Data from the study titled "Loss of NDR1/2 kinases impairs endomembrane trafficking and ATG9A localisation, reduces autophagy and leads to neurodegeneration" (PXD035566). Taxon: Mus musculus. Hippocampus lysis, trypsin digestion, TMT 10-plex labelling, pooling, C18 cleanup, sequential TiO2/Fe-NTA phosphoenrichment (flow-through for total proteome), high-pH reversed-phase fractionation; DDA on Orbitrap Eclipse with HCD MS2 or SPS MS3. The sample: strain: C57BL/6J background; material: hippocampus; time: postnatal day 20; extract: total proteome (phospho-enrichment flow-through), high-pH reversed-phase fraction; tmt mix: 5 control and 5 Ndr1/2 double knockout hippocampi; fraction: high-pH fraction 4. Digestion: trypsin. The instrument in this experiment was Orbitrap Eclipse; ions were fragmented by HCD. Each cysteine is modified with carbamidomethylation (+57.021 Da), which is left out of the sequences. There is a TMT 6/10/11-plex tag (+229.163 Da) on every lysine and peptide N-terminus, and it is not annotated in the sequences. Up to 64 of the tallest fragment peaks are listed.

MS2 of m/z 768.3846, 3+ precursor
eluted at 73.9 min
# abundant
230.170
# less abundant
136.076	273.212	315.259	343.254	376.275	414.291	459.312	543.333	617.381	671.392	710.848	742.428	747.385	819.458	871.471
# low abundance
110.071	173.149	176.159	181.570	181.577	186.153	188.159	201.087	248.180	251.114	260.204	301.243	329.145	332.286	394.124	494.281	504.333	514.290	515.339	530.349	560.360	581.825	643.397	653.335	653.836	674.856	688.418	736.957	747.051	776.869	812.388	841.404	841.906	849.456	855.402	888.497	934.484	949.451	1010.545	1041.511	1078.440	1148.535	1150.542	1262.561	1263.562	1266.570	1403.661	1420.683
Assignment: LAEQAERYDDMASAM[Oxidation]K (probable) / LAEQAERYDDM[Oxidation]ASAMK (outside chance)
Modifications: oxidation on M15; Calculated mass: 2302.1339 Da; Mass error: -0.8 ppm; Intensity explained: 71%; Protein match: 14-3-3 protein eta (Ywhah, P68510); Location: 13-28; Organism: Mus musculus
Identified fragments (first sequence):
376.275	y1
343.254	b1
414.291	b2
543.333	b3
671.392	b4
742.428	b5
871.471	b6
514.290	b7(2+)
653.335	b9(2+)
1420.683	b10
710.848	b10(2+)
855.402	b13(2+)
459.312	y2-CH4SO
530.349	y3-CH4SO
617.381	y4-CH4SO
688.418	y5-CH4SO
819.458	y6-CH4SO
934.484	y7-CH4SO
1010.545	b7-NH3
1403.661	b10-NH3
315.259	a1
515.339	a3
643.397	a4
747.051	prec-CH4SO(3+)
329.145	int AEQ
394.124	int YDD
136.076	imm(Y)
230.170	intact tag
653.836	b9(2+) M+1
747.385	prec-CH4SO(3+) M+1